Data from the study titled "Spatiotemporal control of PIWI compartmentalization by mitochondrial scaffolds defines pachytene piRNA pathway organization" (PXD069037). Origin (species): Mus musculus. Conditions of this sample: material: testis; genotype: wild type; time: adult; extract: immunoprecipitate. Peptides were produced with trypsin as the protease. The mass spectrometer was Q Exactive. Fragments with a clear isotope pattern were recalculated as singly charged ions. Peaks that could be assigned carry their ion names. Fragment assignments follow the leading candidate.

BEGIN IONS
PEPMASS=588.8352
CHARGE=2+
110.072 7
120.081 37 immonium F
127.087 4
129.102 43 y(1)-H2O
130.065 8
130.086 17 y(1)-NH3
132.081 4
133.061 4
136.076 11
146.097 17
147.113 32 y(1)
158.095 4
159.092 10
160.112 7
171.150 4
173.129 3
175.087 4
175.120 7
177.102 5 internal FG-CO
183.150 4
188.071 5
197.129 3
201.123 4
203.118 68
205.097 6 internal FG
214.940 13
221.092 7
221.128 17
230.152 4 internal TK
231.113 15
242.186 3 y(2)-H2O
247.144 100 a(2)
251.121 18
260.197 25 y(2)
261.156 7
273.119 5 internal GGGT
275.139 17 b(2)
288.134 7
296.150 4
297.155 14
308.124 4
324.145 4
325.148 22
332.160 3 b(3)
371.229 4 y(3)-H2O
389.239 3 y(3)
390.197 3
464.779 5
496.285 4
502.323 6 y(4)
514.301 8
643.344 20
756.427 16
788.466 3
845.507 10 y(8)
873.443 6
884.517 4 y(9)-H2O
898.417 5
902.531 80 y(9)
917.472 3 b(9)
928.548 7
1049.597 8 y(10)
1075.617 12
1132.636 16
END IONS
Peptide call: (+26.02)-TFGGGTKLEIK, probability 0.75; or (+26.02)-TFGGGTKLELK, probability 0.05
I/L variants: identical fragment masses.
Observed mass: 1175.656 Da